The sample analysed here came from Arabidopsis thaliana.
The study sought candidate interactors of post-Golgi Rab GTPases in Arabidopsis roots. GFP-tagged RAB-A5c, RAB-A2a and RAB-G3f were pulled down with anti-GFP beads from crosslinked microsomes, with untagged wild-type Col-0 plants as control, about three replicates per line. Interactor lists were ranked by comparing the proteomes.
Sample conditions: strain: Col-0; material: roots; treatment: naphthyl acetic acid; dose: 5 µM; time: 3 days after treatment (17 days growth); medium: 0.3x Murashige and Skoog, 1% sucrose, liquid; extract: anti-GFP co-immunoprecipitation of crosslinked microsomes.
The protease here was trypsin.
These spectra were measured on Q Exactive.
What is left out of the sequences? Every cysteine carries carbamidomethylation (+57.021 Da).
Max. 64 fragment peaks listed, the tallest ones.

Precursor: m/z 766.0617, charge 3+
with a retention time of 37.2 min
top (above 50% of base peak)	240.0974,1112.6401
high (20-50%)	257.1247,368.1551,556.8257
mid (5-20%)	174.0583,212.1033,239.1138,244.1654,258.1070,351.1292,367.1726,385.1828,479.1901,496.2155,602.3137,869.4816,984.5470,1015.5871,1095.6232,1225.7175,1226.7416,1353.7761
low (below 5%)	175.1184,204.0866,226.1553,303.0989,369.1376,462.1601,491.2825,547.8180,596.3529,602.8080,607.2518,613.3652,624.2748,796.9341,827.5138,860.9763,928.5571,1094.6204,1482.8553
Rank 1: [Acetyl]-MEQQQQQQLPSTTTRPKPK [almost certain]
Formula: C96H162N30O33S | Theoretical neutral mass: 2295.1641 Da | Matched intensity: 70% | Measured neutral mass: 2295.163 Da | Order not fixed by the main ion series: T13-K17, P18-K19
Explained peaks: 244.1654 [y2], 827.5138 [y7], 928.5571 [y8], 1015.5871 [y9], 1112.6401 [y10], 556.8257 [y10 2+], 1225.7175 [y11], 613.3652 [y11 2+], 1353.7761 [y12], 869.4816 [y15 2+], 174.0583 [b1], 303.0989 [b2], 226.1553 [y2-H2O], 1094.6204 [y10-H2O], 1095.6232 [y10-NH3], 547.8180 [y10-H2O 2+], 796.9341 [y14-NH3 2+], 860.9763 [y15-NH3 2+], 240.0974 [internal-EQ-H2O], 257.1247 [internal-QQ], 258.1070 [internal-EQ], 385.1828 [internal-QQQ]